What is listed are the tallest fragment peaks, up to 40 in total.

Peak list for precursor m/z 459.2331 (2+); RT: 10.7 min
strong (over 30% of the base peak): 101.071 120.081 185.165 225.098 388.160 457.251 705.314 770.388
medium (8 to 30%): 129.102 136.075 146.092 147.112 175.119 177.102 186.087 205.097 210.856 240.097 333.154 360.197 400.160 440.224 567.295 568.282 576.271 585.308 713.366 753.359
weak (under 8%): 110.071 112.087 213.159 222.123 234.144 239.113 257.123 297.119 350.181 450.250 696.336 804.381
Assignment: FGQQPGQR
Match confidence: 0.99
Elemental formula: C39H60N14O12
Calculated mass: 916.4515 Da
Explained intensity: 57%
Bonds covered: 6 of 7
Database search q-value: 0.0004
Residues the ladder does not order: G6-Q7
Ion assignments:
101.071: immonium Q
112.087: immonium R-NH3
120.081: immonium F
175.119: y1
177.102: a2
186.087: internal GQ
205.097: b2
257.123: internal QQ
333.154: b3
360.197: y3
440.224: y4-NH3
457.251: y4
568.282: y5-NH3
585.308: y5
696.336: y6-NH3
713.366: y6
753.359: y7-NH3
770.388: y7

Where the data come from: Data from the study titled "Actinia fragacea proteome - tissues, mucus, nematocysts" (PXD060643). The sample was obtained from Actinia fragacea. Sample details: material: nematocysts; extract: SDT buffer protein extract, trypsin digest. The digestion used trypsin. The mass spectrometer used for acquisition was Q Exactive HF.